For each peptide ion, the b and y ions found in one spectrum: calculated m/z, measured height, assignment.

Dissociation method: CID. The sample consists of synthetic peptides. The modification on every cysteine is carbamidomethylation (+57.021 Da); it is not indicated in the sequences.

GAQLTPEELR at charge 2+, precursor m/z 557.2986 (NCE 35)
175.119 1 y1
257.124 14 b3
288.203 3 y2
322.174 1 y5²⁺
370.208 19 b4
372.698 1 y6²⁺
417.246 1 y3
429.240 1 y7²⁺
471.256 65 b5
493.269 22 y8²⁺
528.788 1 y9²⁺
546.288 1 y4
568.309 1 b6
643.341 100 y5
697.352 1 b7
744.389 54 y6
826.394 2 b8
857.473 23 y7
939.478 2 b9
985.531 1 y8

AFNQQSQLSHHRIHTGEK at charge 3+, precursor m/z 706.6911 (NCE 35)
219.113 6 b2
276.155 4 y2
286.145 1 y5²⁺
333.156 10 b3
333.177 10 y3
434.225 4 y4
461.214 8 b4
489.267 16 y8²⁺
557.797 17 y9²⁺
571.273 5 b10²⁺
571.283 5 y5
589.273 17 b5
601.313 50 y10²⁺
639.802 12 b11²⁺
657.855 48 y11²⁺
676.305 30 b6
684.367 67 y6
721.884 10 y12²⁺
765.400 85 y13²⁺
774.395 3 b13²⁺
804.363 2 b7
829.430 40 y14²⁺
840.469 5 y7
893.448 37 b15²⁺
893.459 37 y15²⁺
917.448 5 b8
950.480 100 y16²⁺
986.480 44 b17²⁺
1024.014 2 y17²⁺
1114.586 1 y9
1141.538 4 b10

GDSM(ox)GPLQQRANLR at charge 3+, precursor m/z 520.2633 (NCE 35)
173.056 1 b2
175.119 1 y1
237.145 1 y4²⁺
260.088 2 b3
288.203 1 y2
315.196 3 y5²⁺
379.225 10 y6²⁺
402.246 1 y3
407.123 4 b4
443.254 10 y7²⁺
464.145 3 b5
473.283 1 y4
543.753 1 b10²⁺
548.323 15 y9²⁺
576.833 100 y10²⁺
579.272 1 b11²⁺
636.294 1 b12²⁺
650.351 13 y11²⁺
674.281 2 b7
693.867 11 y12²⁺
751.381 2 y13²⁺
757.443 1 y6
802.340 1 b8
885.501 1 y7
930.399 1 b9

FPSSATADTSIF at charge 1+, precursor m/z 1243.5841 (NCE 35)
419.193 1 b4
467.250 1 y4
490.230 4 b5
582.277 3 y5
591.277 8 b6
653.314 1 y6
662.314 13 b7
754.362 4 y7
777.341 54 b8
825.399 2 y8
878.389 20 b9
912.431 3 y9
965.421 21 b10
999.463 1 y10
1078.505 100 b11
1096.516 16 y11

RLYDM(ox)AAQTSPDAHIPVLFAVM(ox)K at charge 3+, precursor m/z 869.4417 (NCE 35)
270.192 1 b2
294.148 4 y2
306.165 1 y5²⁺
348.163 1 b5²⁺
362.707 1 y6²⁺
393.217 3 y3
412.241 2 y7²⁺
419.200 3 b7²⁺
433.256 2 b3
464.254 3 y4
483.229 2 b8²⁺
517.309 3 y9²⁺
533.753 6 b9²⁺
548.283 14 b4
577.269 2 b10²⁺
611.322 5 y5
621.357 5 y11²⁺
678.871 4 y12²⁺
683.309 6 b12²⁺
695.318 12 b5
718.827 12 b13²⁺
724.406 11 y6
727.397 17 y13²⁺
766.355 14 b6
787.357 89 b14²⁺
821.437 15 y15²⁺
823.475 20 y7
837.392 49 b7
843.899 100 b15²⁺
885.466 3 y16²⁺
892.425 3 b16²⁺
920.527 83 y8
941.959 14 b17²⁺
956.503 5 y18²⁺
965.451 10 b8
998.501 24 b18²⁺
1030.021 16 y19²⁺
1033.611 14 y9
1066.499 7 b9
1072.036 4 b19²⁺
1087.535 3 y20²⁺
1107.554 14 b20²⁺
1153.531 14 b10
1157.089 17 b21²⁺
1170.670 8 y10
1225.608 2 y22²⁺
1230.606 15 b22²⁺
1241.708 5 y11
1250.583 4 b11
1356.734 7 y12
1365.610 13 b12
1436.647 10 b13
1453.787 4 y13
1540.819 1 y14
1573.706 3 b14
1641.867 1 y15
1686.790 1 b15

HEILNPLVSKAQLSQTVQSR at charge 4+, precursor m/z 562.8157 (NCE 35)
175.119 2 y1
195.608 1 y3²⁺
245.143 2 y4²⁺
247.142 2 b4²⁺
262.151 4 y2
267.109 3 b2
295.666 5 y5²⁺
304.164 2 b5²⁺
352.690 61 b6²⁺
359.696 5 y6²⁺
380.193 3 b3
390.210 24 y3
403.212 5 y7²⁺
409.232 55 b7²⁺
415.902 4 y11³⁺
444.254 3 b12³⁺
444.913 2 y12³⁺
458.766 27 b8²⁺
459.754 6 y8²⁺
477.935 6 y13³⁺
481.949 8 b13³⁺
489.278 19 y4
493.277 5 b4
502.282 5 b9²⁺
510.959 26 b14³⁺
547.981 47 y15³⁺
553.646 13 b15³⁺
585.995 4 y16³⁺
587.328 22 b16³⁺
590.326 22 y5
601.848 3 b11²⁺
607.320 50 b5
620.351 8 b17³⁺
623.349 3 y11²⁺
623.690 3 y17³⁺
661.385 2 y18³⁺
663.037 3 b18³⁺
665.878 15 b12²⁺
666.865 31 y12²⁺
692.048 4 b19³⁺
704.373 2 b6
704.399 2 y19³⁺
716.399 100 y13²⁺
718.384 14 y6
722.420 25 b13²⁺
765.936 6 b14²⁺
772.941 2 y14²⁺
805.416 2 y7
817.457 6 b7
821.468 4 y15²⁺
878.489 1 y16²⁺
916.525 4 b8
918.500 1 y8
930.023 1 b17²⁺
1003.557 1 b9

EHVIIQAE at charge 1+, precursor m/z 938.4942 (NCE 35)
267.109 3 b2
347.156 3 y3
366.177 26 b3
460.240 4 y4
479.261 40 b4
573.324 8 y5
592.345 53 b5
672.393 9 y6
720.404 69 b6
791.441 100 b7
809.452 5 y7